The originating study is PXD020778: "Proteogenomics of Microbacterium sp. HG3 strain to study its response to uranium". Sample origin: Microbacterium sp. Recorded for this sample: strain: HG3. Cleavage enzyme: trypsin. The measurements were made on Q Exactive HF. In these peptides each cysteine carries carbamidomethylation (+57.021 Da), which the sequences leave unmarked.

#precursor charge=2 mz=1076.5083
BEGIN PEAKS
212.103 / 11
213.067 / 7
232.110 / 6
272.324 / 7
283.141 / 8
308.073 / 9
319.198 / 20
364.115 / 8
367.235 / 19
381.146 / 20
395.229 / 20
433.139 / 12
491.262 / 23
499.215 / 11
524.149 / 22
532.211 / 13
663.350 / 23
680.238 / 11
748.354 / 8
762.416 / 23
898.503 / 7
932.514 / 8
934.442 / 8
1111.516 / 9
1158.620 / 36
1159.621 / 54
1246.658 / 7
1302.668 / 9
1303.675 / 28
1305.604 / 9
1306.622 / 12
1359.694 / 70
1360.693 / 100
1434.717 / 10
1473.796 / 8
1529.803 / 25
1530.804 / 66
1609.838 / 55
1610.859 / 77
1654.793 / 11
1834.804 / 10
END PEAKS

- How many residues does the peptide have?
  A total of 21 residues.

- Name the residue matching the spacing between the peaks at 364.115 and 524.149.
  For a gap of 160.034, the match is cysteine (C) with carbamidomethylation, with residue mass 160.031.

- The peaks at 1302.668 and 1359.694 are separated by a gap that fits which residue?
  Difference 57.026, in line with glycine (G) (residue mass 57.021).

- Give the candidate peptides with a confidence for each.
  #1 TDM(ox)CVGIGGSPEGIVTACAIK | 0.99

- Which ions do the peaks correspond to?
  364.12 = b3 | 491.26 = y4 | 524.15 = b4 | 663.35 = y6 | 680.24 = b6 | 762.42 = y7 | 932.51 = y9 | 1158.62 = y11 | 1302.67 = y13 | 1359.69 = y14 | 1360.69 = y14 13C | 1529.80 = y16 | 1610.86 = y17-H2O